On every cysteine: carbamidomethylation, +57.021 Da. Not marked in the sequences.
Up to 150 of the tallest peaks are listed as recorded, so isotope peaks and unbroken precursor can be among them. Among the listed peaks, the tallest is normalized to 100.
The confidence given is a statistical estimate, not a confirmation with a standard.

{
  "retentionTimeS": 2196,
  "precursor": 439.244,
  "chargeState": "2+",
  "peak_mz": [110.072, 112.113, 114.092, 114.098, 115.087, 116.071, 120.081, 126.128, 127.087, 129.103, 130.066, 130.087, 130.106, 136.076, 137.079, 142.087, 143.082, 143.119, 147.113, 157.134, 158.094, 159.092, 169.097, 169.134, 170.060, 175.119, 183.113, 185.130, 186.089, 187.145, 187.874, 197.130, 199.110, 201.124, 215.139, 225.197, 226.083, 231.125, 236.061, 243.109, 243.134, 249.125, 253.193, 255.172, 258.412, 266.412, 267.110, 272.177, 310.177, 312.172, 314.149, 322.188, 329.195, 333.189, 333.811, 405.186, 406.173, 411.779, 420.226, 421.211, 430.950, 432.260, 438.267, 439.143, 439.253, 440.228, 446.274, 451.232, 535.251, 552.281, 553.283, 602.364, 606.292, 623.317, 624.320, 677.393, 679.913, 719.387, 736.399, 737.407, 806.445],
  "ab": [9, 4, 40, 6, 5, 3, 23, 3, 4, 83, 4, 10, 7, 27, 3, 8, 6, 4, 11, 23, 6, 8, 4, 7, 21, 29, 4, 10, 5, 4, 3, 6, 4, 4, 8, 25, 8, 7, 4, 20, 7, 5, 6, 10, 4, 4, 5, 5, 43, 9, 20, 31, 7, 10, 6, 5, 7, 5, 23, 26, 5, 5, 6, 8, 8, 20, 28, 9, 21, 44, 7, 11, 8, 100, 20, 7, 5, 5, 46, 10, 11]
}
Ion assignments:
  147.113 y1
  310.177 y2
  552.281 y4
  623.317 y5
  736.399 y6
  142.087 b1
  255.172 b2
  129.103 y1-18
  130.087 y1-17
  420.226 y3-18
  421.211 y3-17
  535.251 y4-17
  606.292 y5-17
  114.092 a1
  314.149 ANQ internal
  406.173 NQY internal
  136.076 Y immonium
  130.106 y1-18 13C
  137.079 Y immonium 13C
  553.283 y4 13C
  624.320 y5 13C
  737.407 y6 13C
Putative peptide: [Acetyl]-VLANQYK
Confidence in the match: 0.99
Competing matches: n/a
Calculated mass: 876.4705 Da
Matched intensity: 52%
Bond coverage: 5 of 6

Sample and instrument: The sample analysed here came from Homo sapiens. Digestion was done with trypsin. Frag. method: HCD.